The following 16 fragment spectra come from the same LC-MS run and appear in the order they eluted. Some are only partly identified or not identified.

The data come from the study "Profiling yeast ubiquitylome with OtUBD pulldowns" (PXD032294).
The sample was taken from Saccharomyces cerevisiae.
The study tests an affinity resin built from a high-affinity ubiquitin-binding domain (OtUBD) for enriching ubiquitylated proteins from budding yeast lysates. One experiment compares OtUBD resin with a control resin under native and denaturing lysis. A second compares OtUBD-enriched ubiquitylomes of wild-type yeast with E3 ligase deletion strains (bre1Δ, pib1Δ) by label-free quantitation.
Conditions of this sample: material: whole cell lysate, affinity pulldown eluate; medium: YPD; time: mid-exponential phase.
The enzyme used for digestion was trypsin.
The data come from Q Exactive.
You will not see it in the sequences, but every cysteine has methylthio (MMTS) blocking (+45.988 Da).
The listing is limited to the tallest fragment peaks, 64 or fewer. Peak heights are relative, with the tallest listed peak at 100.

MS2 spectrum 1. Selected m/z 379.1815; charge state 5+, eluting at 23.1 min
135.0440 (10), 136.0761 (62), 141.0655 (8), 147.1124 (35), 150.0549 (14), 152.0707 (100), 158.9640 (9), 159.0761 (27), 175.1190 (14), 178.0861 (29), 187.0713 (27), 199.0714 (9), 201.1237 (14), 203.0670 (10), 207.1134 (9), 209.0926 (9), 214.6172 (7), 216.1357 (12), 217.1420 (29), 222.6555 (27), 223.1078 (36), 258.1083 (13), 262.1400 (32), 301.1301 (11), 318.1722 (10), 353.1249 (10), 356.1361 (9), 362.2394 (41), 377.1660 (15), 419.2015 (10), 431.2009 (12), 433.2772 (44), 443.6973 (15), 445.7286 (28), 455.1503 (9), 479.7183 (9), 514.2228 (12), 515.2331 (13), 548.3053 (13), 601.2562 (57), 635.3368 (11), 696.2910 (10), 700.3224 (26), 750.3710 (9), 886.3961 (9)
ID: NYHEQNKVEDSDASKK, probability 0.90
Identified fragments: 147.1124 is y1+; 362.2394 is y3+; 433.2772 is y4+; 217.1420 is y4++; 548.3053 is y5+; 635.3368 is y6+; 318.1722 is y6++; 750.3710 is y7+; 431.2009 is y8-H2O++; 136.0761 is Imm-Y

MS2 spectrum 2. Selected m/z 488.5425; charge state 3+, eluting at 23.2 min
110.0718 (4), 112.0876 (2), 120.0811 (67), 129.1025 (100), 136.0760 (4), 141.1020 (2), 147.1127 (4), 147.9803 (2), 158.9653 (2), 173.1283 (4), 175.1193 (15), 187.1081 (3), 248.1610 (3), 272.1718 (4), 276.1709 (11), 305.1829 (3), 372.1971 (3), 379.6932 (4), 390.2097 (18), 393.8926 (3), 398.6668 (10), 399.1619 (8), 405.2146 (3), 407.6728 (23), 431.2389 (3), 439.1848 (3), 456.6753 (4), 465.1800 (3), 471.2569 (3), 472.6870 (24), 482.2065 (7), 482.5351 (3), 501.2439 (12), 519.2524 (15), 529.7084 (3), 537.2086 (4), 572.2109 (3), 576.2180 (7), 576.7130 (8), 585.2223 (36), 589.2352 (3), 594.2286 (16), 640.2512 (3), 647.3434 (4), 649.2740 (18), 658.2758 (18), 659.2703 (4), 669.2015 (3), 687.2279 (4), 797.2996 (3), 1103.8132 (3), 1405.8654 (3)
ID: unassigned

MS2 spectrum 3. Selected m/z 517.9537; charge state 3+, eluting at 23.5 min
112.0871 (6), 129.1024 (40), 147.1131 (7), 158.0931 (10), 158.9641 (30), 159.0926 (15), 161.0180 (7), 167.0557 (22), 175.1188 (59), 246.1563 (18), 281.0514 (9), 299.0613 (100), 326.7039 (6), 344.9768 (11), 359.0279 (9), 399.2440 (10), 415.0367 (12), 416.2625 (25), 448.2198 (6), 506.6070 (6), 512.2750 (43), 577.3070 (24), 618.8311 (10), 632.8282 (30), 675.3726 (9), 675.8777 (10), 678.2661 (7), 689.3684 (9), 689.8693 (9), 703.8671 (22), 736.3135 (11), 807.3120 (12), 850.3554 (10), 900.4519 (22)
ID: KNRPRPSGNEGAIR, probability 0.90
Identified fragments: 175.1188 is y1+; 416.2625 is y4+; 900.4519 is y9+; 577.3070 is y11++; 399.2440 is b3+; 326.7039 is b5++; 632.8282 is b12++; 689.3684 is b13++; 158.0931 is y1-NH3+; 703.8671 is y13-NH3++; 512.2750 is precursor-NH3+++; 112.0871 is Imm-R-NH3; 689.8693 is b13++ isotope

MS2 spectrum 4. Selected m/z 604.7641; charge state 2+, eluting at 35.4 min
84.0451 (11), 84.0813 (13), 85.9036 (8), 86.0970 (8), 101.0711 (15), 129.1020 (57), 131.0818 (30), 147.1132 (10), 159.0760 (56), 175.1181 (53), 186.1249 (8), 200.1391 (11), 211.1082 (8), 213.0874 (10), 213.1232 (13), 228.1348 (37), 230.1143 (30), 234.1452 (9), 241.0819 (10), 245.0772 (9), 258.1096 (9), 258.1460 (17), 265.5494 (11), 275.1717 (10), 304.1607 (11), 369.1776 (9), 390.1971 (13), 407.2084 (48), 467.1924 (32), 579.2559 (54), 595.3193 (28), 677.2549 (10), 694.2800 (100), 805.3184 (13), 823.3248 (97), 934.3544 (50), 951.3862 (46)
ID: no peptide assigned

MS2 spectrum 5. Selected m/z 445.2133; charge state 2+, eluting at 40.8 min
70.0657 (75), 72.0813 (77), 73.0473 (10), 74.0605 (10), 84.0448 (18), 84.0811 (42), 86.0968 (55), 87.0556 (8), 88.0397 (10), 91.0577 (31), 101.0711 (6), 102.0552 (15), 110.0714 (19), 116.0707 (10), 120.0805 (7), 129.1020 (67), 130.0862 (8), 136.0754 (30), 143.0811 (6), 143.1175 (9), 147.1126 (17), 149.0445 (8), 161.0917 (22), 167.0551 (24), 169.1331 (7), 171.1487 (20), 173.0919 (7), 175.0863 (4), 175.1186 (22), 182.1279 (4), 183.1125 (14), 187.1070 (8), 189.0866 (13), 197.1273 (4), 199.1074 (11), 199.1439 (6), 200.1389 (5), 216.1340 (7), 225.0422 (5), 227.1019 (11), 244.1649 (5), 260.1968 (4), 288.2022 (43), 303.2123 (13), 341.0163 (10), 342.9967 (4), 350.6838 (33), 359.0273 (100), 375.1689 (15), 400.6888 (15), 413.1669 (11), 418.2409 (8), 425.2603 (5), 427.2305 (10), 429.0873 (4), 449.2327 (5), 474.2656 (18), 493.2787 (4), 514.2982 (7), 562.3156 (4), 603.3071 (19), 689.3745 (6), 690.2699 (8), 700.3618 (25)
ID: unknown

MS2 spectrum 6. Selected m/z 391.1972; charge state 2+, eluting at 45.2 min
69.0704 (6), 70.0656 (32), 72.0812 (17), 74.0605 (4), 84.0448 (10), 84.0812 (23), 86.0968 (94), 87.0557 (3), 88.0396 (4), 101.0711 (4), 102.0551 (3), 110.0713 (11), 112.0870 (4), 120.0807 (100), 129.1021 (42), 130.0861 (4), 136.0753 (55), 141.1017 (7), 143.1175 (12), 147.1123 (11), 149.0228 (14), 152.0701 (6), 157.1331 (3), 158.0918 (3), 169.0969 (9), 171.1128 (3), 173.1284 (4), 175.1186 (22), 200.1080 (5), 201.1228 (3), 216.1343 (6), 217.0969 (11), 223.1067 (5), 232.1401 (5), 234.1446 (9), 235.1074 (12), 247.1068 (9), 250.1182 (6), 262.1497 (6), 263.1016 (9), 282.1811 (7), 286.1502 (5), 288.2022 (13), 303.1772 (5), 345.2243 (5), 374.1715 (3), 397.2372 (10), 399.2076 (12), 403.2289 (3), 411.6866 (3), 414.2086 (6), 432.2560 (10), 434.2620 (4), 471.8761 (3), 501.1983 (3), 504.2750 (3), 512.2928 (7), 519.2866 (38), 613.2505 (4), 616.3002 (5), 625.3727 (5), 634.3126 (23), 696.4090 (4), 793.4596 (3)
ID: unknown

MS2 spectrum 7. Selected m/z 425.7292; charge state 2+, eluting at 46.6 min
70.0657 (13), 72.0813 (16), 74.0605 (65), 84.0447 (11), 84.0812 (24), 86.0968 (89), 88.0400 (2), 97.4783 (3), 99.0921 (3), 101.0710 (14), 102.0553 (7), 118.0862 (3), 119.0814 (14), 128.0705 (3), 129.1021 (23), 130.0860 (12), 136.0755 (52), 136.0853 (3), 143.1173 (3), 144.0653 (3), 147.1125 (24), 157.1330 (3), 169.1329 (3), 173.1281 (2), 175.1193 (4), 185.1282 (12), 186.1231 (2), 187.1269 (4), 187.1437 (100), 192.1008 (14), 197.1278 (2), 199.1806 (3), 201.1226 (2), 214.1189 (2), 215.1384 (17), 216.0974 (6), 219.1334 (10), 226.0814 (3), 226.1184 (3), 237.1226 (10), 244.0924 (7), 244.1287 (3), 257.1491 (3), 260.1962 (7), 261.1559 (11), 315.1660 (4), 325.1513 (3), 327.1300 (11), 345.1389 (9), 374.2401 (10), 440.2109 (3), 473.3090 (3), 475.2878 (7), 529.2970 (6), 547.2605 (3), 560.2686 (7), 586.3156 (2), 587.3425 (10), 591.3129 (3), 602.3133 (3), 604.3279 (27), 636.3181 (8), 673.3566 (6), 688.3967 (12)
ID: LTCINLK, probability 0.50
Identified fragments: 147.1125 is y1+; 260.1962 is y2+; 374.2401 is y3+; 636.3181 is y5+; 215.1384 is b2+; 129.1021 is y1-H2O+; 130.0860 is y1-NH3+; 197.1278 is b2-H2O+; 187.1437 is a2+; 74.0605 is Imm-T; 84.0812 is Imm-K-NH3; 86.0968 is Imm-L/I

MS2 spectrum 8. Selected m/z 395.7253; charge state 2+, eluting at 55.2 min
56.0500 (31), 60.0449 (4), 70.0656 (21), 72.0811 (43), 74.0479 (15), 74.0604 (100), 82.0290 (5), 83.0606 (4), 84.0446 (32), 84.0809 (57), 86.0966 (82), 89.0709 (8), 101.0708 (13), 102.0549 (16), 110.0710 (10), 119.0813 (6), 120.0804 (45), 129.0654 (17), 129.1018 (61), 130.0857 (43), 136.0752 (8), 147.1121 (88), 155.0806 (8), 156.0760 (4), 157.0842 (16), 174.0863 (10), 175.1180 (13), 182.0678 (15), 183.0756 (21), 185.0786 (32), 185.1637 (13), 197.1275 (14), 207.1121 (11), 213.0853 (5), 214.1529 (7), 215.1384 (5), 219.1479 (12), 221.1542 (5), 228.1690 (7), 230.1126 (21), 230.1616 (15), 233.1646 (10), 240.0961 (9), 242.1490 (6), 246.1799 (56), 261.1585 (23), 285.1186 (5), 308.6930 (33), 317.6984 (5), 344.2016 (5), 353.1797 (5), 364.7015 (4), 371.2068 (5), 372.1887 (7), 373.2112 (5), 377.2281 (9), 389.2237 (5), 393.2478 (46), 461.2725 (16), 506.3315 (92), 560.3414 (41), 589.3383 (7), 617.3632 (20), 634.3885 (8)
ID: no confident match

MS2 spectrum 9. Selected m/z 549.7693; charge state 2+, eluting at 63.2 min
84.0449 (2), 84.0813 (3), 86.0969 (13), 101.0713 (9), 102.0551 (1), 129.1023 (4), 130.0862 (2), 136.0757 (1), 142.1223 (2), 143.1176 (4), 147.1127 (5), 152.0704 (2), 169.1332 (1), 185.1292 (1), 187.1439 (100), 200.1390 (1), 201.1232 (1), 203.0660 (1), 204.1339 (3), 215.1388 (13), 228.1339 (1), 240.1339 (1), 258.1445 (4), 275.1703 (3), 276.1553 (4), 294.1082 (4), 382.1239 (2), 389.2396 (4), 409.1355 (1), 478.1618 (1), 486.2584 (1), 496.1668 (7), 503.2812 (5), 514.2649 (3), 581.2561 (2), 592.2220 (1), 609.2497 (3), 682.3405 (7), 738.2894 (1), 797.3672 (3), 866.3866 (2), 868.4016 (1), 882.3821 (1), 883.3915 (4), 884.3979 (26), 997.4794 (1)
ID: TIRSM(ox)ESMK, probability 0.50; else TIRSMESM(ox)K, probability 0.30
The peaks do not settle the modification site.
Identified fragments for the first candidate: 147.1127 is y1+; 884.3979 is y7+; 997.4794 is y8+; 215.1388 is b2+; 129.1023 is y1-H2O+; 130.0862 is y1-NH3+; 866.3866 is y7-H2O+; 187.1439 is a2+; 84.0449 is Imm-E-H2O; 84.0813 is Imm-K-NH3; 86.0969 is Imm-L/I; 102.0551 is Imm-E

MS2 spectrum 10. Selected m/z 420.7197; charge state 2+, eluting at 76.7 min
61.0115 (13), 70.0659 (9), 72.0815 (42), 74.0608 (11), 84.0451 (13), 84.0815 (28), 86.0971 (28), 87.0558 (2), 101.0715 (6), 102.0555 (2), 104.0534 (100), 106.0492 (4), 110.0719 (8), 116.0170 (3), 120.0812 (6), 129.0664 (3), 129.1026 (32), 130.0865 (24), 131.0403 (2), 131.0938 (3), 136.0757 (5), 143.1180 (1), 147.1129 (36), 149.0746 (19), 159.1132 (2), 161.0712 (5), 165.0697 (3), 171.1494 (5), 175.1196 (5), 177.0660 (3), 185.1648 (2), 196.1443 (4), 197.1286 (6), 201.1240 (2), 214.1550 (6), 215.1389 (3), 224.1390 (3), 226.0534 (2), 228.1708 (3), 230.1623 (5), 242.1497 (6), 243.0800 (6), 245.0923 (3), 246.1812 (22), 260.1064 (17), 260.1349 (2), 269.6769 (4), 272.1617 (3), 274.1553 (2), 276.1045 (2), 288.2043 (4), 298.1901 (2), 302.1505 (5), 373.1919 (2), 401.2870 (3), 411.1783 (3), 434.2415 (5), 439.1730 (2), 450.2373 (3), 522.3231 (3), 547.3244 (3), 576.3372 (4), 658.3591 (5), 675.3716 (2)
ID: unidentified

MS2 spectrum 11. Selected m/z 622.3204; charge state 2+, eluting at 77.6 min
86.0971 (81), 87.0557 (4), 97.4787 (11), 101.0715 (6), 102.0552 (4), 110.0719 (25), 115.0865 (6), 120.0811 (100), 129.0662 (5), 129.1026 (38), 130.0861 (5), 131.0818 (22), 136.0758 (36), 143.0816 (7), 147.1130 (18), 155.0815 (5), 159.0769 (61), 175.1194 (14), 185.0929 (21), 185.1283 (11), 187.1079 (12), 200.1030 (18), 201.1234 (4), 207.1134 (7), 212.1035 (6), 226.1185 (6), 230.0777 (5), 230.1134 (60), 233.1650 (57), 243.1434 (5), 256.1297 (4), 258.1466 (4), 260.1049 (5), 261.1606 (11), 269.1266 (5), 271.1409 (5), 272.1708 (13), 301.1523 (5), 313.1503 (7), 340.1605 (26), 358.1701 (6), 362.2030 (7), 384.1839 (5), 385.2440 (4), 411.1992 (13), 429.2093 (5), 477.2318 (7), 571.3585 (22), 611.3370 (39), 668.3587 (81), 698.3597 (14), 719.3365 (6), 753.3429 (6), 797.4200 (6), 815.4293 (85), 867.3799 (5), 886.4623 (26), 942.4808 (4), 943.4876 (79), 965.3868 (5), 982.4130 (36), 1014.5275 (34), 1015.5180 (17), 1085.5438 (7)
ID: none found

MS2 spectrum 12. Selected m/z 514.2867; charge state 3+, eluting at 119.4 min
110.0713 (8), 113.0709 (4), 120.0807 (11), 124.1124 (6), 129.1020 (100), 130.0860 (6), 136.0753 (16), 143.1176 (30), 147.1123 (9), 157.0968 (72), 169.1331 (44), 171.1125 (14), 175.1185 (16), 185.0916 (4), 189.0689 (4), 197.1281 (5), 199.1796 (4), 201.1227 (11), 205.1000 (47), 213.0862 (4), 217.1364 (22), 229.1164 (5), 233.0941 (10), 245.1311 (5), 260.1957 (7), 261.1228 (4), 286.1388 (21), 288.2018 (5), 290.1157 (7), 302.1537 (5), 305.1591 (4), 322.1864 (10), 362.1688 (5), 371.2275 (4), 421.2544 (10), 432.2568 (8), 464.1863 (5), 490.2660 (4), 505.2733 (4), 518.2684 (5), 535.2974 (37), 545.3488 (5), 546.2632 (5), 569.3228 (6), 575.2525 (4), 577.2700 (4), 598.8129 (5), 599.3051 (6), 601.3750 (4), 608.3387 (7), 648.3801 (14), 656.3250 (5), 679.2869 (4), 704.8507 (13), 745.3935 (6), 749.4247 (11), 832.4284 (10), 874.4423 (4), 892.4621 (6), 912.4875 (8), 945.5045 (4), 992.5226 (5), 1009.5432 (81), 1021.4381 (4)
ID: not identified

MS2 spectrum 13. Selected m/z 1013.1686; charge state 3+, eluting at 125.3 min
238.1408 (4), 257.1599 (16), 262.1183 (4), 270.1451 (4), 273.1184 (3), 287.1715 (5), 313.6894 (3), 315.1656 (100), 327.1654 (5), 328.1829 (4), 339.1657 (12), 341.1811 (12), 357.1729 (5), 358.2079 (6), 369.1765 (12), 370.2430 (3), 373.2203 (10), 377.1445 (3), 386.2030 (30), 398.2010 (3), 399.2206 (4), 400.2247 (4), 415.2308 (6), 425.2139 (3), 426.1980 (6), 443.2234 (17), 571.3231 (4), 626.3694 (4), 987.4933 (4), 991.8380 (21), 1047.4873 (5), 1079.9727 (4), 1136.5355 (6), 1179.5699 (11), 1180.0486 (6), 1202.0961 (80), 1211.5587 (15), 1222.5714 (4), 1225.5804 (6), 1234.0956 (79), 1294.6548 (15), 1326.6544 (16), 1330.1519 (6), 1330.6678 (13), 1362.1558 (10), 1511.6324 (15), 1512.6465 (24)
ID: unidentified

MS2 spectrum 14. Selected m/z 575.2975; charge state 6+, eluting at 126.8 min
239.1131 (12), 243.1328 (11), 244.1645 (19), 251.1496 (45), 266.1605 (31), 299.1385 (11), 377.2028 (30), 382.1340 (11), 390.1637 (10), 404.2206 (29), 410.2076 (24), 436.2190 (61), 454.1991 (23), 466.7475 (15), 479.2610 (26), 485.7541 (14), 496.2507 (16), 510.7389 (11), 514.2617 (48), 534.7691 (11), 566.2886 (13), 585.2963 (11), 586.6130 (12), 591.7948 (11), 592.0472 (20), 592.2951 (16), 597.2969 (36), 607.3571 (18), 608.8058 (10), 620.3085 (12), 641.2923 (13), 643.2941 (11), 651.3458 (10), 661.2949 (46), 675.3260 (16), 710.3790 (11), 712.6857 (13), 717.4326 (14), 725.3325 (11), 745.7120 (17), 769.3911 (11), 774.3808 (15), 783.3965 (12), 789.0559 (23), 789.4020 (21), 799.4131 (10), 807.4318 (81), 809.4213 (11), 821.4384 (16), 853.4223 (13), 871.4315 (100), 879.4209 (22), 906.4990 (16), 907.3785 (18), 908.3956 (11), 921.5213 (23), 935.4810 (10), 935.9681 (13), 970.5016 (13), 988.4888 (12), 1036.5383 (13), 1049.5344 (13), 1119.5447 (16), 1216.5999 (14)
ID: DLLHKPEYYGIKPEWIDHEIVPIM(ox)HTEK, probability 0.90
Identified fragments: 377.2028 is y3+; 514.2617 is y4+; 661.2949 is y5+; 774.3808 is y6+; 871.4315 is y7+; 436.2190 is y7++; 970.5016 is y8+; 485.7541 is y8++; 789.4020 is y13++; 479.2610 is b4+; 607.3571 is b5+; 1216.5999 is b10+; 608.8058 is b10++; 935.4810 is b15++; 1049.5344 is b17++; 745.7120 is b18+++; 496.2507 is y4-H2O+; 597.2969 is y5-CH4SO+; 710.3790 is y6-CH4SO+; 807.4318 is y7-CH4SO+; 853.4223 is y7-H2O+; 404.2206 is y7-CH4SO++; 906.4990 is y8-CH4SO+; 382.1340 is internal DHE; 390.1637 is internal PEY; 641.2923 is internal PEWID; 725.3325 is internal PIM(ox)HTE

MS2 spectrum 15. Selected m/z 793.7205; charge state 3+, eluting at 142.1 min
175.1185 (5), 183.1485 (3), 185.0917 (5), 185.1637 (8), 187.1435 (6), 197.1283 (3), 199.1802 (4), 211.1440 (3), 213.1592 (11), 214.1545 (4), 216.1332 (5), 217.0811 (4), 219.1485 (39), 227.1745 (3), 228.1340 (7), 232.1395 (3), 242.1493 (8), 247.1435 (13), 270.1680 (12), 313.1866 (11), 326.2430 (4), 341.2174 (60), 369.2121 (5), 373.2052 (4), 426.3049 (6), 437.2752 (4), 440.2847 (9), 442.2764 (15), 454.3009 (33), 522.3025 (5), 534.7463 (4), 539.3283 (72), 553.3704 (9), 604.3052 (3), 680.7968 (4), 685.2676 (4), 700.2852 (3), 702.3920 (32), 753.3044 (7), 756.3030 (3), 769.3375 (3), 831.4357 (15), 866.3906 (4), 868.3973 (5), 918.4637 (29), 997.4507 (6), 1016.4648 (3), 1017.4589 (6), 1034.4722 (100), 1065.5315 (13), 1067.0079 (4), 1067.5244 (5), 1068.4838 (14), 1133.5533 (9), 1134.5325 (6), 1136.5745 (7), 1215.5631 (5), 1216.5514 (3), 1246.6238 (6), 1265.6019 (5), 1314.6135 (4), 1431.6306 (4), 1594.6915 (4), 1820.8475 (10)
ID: no reliable match

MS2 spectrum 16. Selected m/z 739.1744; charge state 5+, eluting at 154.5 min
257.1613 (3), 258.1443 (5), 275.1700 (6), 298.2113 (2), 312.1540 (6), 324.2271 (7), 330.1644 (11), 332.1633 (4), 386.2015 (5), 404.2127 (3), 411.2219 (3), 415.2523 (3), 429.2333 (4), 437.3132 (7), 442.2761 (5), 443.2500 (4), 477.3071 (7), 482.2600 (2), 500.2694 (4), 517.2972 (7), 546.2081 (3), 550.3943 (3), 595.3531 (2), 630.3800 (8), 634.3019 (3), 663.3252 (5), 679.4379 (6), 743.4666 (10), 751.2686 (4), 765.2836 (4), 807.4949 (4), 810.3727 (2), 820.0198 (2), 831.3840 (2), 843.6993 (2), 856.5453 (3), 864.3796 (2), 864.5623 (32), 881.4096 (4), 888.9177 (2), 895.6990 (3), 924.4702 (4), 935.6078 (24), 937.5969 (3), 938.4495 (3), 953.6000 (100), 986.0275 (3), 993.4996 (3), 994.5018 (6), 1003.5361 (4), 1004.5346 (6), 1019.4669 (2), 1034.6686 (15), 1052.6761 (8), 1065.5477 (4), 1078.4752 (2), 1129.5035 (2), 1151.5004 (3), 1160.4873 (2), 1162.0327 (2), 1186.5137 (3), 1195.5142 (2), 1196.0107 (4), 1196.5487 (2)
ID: IAM(ox)FCHVGPEQVVNVHDVNSTYHVPLLLLEQK, probability 0.90
Identified fragments: 275.1700 is y2+; 404.2127 is y3+; 517.2972 is y4+; 630.3800 is y5+; 743.4666 is y6+; 856.5453 is y7+; 953.6000 is y8+; 477.3071 is y8++; 1052.6761 is y9+; 1003.5361 is y17++; 332.1633 is b3+; 765.2836 is b6+; 1019.4669 is b18++; 257.1613 is y2-H2O+; 258.1443 is y2-NH3+; 386.2015 is y3-H2O+; 500.2694 is y4-NH3+; 1034.6686 is y9-H2O+; 324.2271 is internal PLL; 437.3132 is internal PLLL; 550.3943 is internal PLLLL; 679.4379 is internal PLLLLE